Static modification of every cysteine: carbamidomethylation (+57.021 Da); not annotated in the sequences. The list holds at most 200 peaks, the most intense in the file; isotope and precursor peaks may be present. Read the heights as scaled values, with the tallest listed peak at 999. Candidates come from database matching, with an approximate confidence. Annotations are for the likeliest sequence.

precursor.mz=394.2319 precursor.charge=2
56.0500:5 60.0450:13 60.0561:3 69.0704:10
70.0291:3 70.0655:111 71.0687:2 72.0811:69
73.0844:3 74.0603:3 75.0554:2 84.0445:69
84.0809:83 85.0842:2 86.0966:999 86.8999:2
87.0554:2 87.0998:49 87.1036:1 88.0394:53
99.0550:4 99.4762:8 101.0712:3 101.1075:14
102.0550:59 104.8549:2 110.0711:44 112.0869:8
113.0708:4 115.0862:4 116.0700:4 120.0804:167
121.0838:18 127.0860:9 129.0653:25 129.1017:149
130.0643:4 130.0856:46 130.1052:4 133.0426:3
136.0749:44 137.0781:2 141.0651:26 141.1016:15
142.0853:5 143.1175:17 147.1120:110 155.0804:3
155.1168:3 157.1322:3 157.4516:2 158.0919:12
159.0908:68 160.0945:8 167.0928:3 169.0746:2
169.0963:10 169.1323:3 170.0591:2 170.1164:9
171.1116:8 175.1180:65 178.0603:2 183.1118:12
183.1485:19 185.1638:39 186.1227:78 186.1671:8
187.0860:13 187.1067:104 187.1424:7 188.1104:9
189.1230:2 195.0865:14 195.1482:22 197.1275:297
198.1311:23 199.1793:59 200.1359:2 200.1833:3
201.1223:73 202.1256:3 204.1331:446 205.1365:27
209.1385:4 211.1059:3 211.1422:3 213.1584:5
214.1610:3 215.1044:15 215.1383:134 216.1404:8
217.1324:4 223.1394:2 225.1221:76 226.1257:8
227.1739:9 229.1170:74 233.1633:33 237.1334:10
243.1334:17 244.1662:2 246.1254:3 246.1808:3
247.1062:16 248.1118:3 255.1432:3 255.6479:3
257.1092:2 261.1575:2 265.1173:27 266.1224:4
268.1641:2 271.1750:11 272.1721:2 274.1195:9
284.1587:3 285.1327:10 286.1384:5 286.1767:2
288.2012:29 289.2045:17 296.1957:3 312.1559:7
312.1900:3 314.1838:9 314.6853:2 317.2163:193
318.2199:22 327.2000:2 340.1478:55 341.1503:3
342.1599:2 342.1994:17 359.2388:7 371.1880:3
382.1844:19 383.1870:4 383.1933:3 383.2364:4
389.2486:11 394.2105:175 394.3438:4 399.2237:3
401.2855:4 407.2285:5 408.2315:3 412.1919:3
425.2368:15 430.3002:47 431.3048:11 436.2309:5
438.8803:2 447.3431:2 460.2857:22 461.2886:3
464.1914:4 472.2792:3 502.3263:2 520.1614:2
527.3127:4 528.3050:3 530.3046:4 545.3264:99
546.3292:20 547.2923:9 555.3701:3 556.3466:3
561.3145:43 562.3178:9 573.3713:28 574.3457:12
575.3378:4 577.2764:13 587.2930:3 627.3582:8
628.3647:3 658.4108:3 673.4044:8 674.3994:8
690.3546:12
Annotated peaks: 147.11 (y1), 204.13 (y2), 317.22 (y3), 430.30 (y4), 545.33 (y5), 658.41 (y6), 243.13 (b2), 129.10 (y1-H2O), 130.09 (y1-NH3), 186.12 (y2-H2O), 187.11 (y2-NH3), 527.31 (y5-H2O), 528.31 (y5-NH3), 225.12 (b2-H2O), 340.15 (b3-H2O), 102.06 (a1), 215.14 (a2), 143.12 (internal LG-CO), 171.11 (internal LG), 199.18 (internal LL-CO), 201.12 (internal LD-CO), 227.17 (internal LL), 229.12 (internal LD), 342.20 (internal LDL), 399.22 (internal DLLG), 84.04 (immonium E-H2O), 84.08 (immonium K-NH3), 86.10 (immonium L/I), 88.04 (immonium D), 101.11 (immonium K), 85.08 (immonium K-NH3 M+1), 87.10 (immonium L/I M+1), 130.11 (y1-H2O M+1), 188.11 (y2-NH3 M+1), 200.18 (internal LL-CO M+1), 202.13 (internal LD-CO M+1), 205.14 (y2 M+1), 216.14 (a2 M+1), 226.13 (b2-H2O M+1), 318.22 (y3 M+1), 341.15 (b3-H2O M+1), 431.30 (y4 M+1), 546.33 (y5 M+1)
Potential peptides:
* ELDLLGK	confident, 99%
PTMs: none
Formula: C35H62N8O12
Monoisotopic mass: 786.4487 Da
Precursor error: +0.7 ppm
Share of listed intensity explained: 62%
Bonds covered: 6 of 6
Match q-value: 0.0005
Protein: Uncharacterized protein (PTTT1_LOCUS25444, A0A8J9X4F5)
Position in protein: 9-15
Protein's organism: Phaeodactylum tricornutum
Measured neutral mass: 786.449 Da
Order not fixed by the main ion series: none

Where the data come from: Source organism: Phaeodactylum tricornutum. Sample conditions: material: cells. Cleaved with trypsin. The data come from Q Exactive Plus.